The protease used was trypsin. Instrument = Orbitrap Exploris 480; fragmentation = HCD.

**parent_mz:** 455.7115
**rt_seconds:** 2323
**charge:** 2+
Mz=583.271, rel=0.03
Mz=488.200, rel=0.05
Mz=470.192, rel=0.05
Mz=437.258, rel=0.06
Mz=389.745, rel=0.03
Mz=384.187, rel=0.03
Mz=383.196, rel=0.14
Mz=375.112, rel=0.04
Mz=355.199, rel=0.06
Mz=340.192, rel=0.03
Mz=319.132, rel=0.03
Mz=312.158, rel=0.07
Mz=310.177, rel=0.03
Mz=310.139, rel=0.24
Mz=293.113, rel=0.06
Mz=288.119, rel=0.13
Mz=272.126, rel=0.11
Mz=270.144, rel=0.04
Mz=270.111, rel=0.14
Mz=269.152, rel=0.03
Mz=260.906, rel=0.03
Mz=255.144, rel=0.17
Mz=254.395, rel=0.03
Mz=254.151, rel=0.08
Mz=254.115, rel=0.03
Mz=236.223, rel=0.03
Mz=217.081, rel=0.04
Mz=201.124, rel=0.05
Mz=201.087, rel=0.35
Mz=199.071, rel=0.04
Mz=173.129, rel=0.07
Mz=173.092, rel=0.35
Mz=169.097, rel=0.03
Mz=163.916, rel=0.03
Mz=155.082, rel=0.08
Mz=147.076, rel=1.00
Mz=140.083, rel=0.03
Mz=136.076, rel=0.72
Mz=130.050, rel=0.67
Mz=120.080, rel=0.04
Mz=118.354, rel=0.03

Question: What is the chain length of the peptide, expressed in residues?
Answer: It has 8 residues.

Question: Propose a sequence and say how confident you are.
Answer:
1. AEAESLYQ (confidence 0.98)

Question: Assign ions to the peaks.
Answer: 147.076: y1 | 310.139: y2 | 201.087: b2 | 272.126: b3 | 488.200: b5 | 130.050: y1-NH3 | 293.113: y2-NH3 | 254.115: b3-H2O | 470.192: b5-H2O | 583.271: b6-H2O | 173.092: a2 | 173.129: SL-CO internal | 199.071: ES-H2O internal | 201.124: SL internal | 217.081: ES internal | 270.111: AES-H2O internal | 288.119: AES internal | 136.076: imm(Y)